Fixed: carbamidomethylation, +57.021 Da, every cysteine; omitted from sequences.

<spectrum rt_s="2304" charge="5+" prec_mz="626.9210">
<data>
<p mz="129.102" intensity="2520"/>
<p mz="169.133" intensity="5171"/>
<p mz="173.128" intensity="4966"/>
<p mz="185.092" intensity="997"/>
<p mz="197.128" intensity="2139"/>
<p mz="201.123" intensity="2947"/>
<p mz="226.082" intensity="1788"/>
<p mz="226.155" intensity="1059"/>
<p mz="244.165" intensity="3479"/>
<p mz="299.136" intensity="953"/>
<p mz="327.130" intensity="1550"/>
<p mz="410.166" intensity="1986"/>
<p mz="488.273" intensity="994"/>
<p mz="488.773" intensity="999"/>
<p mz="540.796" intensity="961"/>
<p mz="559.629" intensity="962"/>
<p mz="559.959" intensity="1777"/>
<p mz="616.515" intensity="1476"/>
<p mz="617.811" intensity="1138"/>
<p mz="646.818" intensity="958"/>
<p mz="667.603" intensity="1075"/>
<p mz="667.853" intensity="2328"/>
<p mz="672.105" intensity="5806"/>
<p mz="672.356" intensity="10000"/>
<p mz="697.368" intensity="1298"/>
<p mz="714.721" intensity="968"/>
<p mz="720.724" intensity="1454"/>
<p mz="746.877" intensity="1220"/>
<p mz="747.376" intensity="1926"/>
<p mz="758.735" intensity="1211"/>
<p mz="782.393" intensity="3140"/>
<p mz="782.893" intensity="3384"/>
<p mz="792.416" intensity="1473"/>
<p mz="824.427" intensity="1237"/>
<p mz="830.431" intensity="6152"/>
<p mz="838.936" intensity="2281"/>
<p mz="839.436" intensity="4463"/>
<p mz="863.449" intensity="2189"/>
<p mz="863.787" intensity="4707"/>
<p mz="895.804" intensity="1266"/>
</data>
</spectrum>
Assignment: ENTTPVNTDGQRVEHINIHHEHVTKPK (very likely)
Modifications: none; Monoisotopic mass: 3129.5704 Da; Precursor error: -0.6 ppm; Explained intensity: 30%; Protein's organism: Trichoplusia ni; Observed mass: 3129.569 Da
Assigned peaks: y2 244.165, y8++ 488.273, y19+++ 758.735, y20+++ 792.416, y21+++ 830.431, y22+++ 863.449, y23+++ 895.804, y1-H2O 129.102, y2-H2O 226.155, b2-H2O 226.082, b3-H2O 327.130, y8++ 13C 488.773, y22+++ 13C 863.787

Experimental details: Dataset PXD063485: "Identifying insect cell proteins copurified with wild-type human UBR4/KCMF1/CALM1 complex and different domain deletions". The origin of the sample is Trichoplusia ni. Conditions of this sample: strain: High Five cells; material: purified recombinant human UBR4/KCMF1/CALM1 complex with copurified insect proteins; extract: HisTrap affinity and size-exclusion purification. Digested with trypsin. Acquisition: HCD on Orbitrap Exploris 480.